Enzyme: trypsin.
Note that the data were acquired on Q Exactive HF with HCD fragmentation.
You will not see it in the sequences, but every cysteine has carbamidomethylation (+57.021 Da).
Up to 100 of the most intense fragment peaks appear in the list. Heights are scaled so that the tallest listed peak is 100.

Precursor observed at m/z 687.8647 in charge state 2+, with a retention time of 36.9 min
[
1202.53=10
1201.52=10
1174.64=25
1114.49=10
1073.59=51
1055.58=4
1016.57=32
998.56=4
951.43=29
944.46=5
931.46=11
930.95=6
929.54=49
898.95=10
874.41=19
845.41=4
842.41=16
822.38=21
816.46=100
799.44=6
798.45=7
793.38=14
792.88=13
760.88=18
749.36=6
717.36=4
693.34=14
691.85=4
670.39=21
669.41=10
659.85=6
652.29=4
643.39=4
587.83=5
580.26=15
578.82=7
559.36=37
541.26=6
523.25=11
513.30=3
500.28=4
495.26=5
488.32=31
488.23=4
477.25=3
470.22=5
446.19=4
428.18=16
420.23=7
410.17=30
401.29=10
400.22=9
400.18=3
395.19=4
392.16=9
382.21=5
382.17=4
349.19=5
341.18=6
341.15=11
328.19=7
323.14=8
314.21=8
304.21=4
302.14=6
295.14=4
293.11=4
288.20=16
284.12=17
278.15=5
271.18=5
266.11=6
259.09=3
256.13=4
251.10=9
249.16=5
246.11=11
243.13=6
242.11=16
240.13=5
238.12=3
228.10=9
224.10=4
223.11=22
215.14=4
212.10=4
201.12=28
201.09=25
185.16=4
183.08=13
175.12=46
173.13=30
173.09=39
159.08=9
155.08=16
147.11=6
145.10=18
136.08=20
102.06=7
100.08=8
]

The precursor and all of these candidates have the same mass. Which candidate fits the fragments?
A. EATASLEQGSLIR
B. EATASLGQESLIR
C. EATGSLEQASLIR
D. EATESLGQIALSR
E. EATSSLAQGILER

C
The b and y ion matches total 9 for A, 9 for B, 14 for C, 7 for D and 7 for E.

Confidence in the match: very high, 99%
Peak annotations:
816.46: y7
1073.59: y10
929.54: y8
175.12: y1
173.09: a2
559.36: y5
1016.57: y9
488.32: y4
173.13: int(SL-CO)
201.12: int(SL)
1174.64: y11
201.09: b2
670.39: y6-NH3
284.12: b3-H2O
428.18: b5-H2O
288.20: y2
183.08: b2-H2O
341.15: b4-H2O
246.11: int(TGS)
401.29: y3
669.41: y6-H2O
159.08: int(TG)
228.10: int(TGS-H2O)
400.22: y7-NH3++
314.21: int(SLI)
578.82: y11-H2O++
798.45: y7-H2O
102.06: a1
799.44: y7-NH3
302.14: b3
541.26: b6-H2O
243.13: int(LE)
587.83: y11++
271.18: y2-NH3
1055.58: y10-H2O
215.14: int(LE-CO)
998.56: y9-H2O
446.19: b5
500.28: y9-NH3++
Likely also present: ATSYEEICAAMK/2 at m/z 687.31, with y1 147.11, y2 278.15, y3 349.19, y4 420.23, y5 580.26, y6 693.34, y7 822.38, y8 951.43, y9 1114.49, y10 1201.52